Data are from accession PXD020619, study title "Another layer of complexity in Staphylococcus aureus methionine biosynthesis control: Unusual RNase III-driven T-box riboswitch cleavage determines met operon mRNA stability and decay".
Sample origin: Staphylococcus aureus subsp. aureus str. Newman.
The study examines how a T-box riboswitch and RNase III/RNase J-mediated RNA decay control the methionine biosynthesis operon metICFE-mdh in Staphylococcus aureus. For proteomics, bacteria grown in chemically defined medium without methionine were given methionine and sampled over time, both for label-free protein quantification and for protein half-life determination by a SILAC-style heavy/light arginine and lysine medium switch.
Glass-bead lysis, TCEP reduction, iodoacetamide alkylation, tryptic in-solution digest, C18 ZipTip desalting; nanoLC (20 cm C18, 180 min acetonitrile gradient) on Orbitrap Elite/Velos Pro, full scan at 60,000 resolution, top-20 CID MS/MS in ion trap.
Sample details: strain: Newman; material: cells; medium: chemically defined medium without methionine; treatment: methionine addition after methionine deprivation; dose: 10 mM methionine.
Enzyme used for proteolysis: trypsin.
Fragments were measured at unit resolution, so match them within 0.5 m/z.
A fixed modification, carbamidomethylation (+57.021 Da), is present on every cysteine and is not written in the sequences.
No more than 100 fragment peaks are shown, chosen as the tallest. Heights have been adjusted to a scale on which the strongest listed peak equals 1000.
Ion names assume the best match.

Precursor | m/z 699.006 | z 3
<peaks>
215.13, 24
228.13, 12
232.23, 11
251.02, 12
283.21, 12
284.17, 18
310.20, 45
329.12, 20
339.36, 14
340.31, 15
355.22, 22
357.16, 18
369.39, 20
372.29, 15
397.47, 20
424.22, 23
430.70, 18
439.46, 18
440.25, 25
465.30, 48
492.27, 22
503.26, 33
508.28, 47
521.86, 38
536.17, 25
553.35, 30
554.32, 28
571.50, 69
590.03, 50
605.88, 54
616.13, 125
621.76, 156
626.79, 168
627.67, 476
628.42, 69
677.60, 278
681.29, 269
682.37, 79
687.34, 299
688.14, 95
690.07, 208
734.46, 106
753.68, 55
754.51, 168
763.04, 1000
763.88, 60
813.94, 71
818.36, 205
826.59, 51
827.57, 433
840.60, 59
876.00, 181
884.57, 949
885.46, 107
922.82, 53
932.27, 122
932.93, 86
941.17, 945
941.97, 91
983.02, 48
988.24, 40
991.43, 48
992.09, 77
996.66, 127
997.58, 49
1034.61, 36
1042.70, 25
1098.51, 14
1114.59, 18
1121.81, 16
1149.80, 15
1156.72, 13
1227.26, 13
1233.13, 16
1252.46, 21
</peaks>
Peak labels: b2 = 215.13; b3-18 = 310.20; b4-18 = 424.22; y7^2 = 465.30; y4 = 503.26; y8^2 = 521.86; b5-18 = 553.35; b5 = 571.50; y16-18^3 = 621.76; y10^2 = 626.79; y16^3 = 627.67; y11^2 = 677.60; y12^2 = 734.46; y13^2 = 763.04; y14-18^2 = 818.36; y14^2 = 827.57; y15^2 = 884.57; y16-18^2 or y16-17^2 = 932.27; y16^2 = 941.17; y17^2 = 991.43; y10 = 1252.46
First choice: LTLNEGNTPLIHCENM[Oxidation]SK[Label:13C(6)15N(2)], very strong, 98%
Mods: oxidation on M16 and a heavy SILAC label on K18
Monoisotopic mass: 2093.9965 Da
Backbone bonds with an ion: 11 of 17
Protein: Threonine synthase (thrC, A0A0H3KG89)
Organism: Staphylococcus aureus